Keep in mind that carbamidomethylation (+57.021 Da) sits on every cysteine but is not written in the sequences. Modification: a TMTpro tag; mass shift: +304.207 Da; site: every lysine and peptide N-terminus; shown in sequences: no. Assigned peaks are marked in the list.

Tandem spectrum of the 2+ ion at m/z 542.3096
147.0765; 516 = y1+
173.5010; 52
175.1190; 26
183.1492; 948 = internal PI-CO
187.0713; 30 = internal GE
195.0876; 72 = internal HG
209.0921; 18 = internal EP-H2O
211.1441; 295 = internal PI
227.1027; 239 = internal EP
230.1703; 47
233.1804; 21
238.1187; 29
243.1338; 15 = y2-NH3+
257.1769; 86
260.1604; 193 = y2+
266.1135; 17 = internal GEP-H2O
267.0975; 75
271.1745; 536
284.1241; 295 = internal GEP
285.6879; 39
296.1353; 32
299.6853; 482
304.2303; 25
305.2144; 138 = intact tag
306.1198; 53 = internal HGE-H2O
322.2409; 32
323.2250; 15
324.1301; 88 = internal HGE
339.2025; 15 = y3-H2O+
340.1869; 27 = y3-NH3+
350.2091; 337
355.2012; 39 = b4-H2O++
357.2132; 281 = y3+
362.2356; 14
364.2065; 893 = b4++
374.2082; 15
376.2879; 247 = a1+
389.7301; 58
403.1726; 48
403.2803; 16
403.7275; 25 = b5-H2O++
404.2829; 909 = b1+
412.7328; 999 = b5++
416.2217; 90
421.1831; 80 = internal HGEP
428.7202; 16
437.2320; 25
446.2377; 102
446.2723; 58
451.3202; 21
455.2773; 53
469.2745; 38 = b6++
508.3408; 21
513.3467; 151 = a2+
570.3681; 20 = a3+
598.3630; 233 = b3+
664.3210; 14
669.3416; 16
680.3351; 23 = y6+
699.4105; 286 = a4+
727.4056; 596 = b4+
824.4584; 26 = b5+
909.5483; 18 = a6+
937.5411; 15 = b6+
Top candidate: VHGEPIQ (very likely, 85%)
Modified residues: only the fixed ones
Cleavages seen: 5 of 6
Organism: Rattus norvegicus
Measured neutral mass: 1082.605 Da
Order not shown by the fragments: H2-G3

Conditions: In terms of species, the sample is from Rattus norvegicus. Experimental condition: material: whole brain. Protein cleavage by trypsin. The fragmentation method was HCD, and the measurements were made on Orbitrap Fusion.